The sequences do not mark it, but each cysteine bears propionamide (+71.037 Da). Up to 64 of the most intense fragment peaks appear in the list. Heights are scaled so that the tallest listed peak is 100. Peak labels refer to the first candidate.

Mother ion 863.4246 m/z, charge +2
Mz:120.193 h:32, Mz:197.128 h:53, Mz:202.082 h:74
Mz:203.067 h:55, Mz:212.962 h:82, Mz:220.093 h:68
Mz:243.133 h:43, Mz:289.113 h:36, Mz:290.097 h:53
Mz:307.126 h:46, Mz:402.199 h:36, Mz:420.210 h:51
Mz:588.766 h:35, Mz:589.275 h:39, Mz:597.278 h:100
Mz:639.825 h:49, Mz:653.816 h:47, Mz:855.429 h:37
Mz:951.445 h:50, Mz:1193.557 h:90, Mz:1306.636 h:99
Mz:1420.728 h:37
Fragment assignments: 202.082 y2-H2O; 203.067 y2-NH3; 220.093 y2; 243.133 b2; 289.113 y3-H2O; 290.097 y3-NH3; 307.126 y3; 402.199 y4-H2O; 420.210 y4; 588.766 b11-NH3²⁺; 597.278 b11²⁺; 653.816 b12²⁺; 951.445 b9; 1193.557 b11; 1306.636 b12
ID: LEGTNVHEAQNILSNS
Assignment confidence: good, 90%
Modified residues: none
Calculated monoisotopic mass: 1724.8329 Da
Bonds covered: 6 of 15
Measured neutral mass: 1724.835 Da
Cleavage: one end was not made by the enzyme

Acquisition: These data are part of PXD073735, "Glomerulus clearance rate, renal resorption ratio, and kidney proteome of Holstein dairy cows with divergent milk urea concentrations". Taxonomy: Bos taurus. The sample: strain: German Holstein; material: kidney cortex and medulla; medium: total mixed ration, 15% crude protein. The protease used was trypsin. Mass spectrometer: Q Exactive HF.